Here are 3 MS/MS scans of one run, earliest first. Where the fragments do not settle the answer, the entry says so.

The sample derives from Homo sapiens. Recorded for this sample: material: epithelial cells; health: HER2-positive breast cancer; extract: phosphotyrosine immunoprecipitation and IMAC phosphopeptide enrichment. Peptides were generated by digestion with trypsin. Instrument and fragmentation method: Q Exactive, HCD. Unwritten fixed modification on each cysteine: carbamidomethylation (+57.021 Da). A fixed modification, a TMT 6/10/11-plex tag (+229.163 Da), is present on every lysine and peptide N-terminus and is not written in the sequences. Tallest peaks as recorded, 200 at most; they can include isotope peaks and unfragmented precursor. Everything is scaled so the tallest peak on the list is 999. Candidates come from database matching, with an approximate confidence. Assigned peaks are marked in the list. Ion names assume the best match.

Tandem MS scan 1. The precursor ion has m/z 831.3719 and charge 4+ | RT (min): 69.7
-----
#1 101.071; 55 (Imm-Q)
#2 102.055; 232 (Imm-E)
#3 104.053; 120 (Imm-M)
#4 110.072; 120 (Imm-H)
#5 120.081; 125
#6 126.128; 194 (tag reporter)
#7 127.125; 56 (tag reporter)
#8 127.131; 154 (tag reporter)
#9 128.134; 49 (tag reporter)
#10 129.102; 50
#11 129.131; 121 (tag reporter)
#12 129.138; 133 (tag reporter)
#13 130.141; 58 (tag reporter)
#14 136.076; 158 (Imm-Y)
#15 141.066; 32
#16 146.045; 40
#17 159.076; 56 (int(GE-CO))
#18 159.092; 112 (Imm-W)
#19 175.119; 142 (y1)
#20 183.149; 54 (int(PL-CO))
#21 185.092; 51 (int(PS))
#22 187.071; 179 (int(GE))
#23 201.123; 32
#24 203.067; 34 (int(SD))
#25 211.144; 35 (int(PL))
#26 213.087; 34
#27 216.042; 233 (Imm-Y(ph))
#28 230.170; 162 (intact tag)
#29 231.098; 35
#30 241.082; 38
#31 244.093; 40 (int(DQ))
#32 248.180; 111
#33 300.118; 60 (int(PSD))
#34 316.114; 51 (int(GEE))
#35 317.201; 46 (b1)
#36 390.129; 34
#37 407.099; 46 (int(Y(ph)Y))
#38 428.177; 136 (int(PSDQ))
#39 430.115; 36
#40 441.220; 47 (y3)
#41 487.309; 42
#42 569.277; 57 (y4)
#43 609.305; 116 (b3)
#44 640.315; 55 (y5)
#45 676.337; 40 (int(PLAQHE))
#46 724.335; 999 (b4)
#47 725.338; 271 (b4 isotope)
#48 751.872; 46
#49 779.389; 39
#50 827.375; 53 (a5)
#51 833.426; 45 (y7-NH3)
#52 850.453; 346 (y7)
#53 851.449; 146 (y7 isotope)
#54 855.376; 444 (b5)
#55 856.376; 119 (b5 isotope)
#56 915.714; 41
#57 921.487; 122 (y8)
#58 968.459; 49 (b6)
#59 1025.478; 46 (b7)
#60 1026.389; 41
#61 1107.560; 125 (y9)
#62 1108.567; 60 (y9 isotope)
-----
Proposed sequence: SYEDMIGEEVPSDQY(ph)YWAPLAQHER - about even; or SYEDMIGEEVPSDQYY(ph)WAPLAQHER - less likely; or SYEDMIGEEVPS(ph)DQYYWAPLAQHER - less likely
Protein: Catenin delta-1 (CTNND1, O60716)
Taxon: Homo sapiens

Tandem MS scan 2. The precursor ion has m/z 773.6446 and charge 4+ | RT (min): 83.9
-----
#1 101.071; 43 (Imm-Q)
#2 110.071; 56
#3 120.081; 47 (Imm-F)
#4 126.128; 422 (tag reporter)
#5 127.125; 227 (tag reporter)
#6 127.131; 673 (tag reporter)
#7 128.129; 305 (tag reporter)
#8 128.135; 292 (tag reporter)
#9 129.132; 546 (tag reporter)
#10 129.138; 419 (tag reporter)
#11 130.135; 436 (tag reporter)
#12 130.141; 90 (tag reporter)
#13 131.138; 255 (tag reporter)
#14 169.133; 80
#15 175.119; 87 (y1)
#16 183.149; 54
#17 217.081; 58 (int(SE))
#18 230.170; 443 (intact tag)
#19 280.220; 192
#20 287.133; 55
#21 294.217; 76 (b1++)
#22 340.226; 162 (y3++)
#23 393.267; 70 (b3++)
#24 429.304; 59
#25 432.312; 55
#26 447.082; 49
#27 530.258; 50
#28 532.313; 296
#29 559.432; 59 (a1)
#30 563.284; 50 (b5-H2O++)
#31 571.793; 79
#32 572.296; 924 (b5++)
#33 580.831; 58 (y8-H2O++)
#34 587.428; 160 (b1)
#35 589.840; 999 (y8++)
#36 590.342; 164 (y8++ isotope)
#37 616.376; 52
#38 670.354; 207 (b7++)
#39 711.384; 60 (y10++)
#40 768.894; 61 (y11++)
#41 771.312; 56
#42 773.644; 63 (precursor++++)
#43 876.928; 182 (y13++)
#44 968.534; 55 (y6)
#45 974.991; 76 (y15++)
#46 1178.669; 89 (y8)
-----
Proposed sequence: KPTY(ph)DPVSEDQDPLSSDFKR - almost certain
Protein: Activated CDC42 kinase 1 (TNK2, Q07912)
Taxon: Homo sapiens

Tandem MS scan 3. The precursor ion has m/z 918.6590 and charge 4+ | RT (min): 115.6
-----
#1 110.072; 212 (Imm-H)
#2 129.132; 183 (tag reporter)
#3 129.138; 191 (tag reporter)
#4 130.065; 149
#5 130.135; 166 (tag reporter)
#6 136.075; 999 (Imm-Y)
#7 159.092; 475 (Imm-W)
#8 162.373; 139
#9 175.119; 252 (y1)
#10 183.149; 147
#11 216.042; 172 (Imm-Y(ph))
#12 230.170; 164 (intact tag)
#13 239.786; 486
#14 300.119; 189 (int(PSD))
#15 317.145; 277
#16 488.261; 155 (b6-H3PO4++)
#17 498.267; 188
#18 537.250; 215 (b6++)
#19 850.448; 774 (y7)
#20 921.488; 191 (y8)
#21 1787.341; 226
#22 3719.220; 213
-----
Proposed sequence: LRS(ph)YEDMIGEEVPSDQY(ph)YWAPLAQHER - less likely; or LRS(ph)YEDMIGEEVPSDQYY(ph)WAPLAQHER - less likely; or LRS(ph)YEDMIGEEVPS(ph)DQYYWAPLAQHER - less likely